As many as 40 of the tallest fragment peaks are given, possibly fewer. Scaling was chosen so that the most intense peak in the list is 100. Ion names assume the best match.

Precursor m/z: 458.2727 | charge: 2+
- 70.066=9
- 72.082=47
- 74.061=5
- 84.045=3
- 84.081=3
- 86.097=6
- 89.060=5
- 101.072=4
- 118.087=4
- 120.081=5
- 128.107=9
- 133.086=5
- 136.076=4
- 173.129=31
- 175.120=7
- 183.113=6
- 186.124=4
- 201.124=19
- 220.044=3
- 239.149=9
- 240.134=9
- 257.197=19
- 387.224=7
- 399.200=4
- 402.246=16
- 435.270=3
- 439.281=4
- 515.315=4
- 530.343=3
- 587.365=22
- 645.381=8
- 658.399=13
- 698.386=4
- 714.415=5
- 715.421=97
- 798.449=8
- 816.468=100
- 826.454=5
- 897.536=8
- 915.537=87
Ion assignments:
  72.082 imm V
  74.061 imm T
  84.081 imm K-NH3
  86.097 imm L/I
  173.129 a2
  175.120 y1
  183.113 b2-H2O
  186.124 internal GK
  201.124 b2
  240.134 b3-H2O
  402.246 y4
  530.343 y5
  587.365 y6
  658.399 y7
  698.386 y8-NH3
  715.421 y8
  798.449 y9-H2O
  816.468 y9
  915.537 precursor
Suggested sequence: VTGAGKGIGR
Conf.: 99%
Elemental formula: C38H70N14O12 | Theoretical neutral mass: 914.5298 Da | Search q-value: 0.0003 | From protein: L-xylulose reductase (DCXR, Q7Z4W1) | Taxon: Homo sapiens | Observed mass: 914.531 Da | Order not fixed by the main ion series: G7-G9

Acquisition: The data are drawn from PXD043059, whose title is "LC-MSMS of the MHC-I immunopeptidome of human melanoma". The biological material was derived from Homo sapiens. Sample details: extract: MHC class I immunoprecipitated peptides. The peptides under study were measured in the absence of a protease digestion step. Acquired on orbitrap.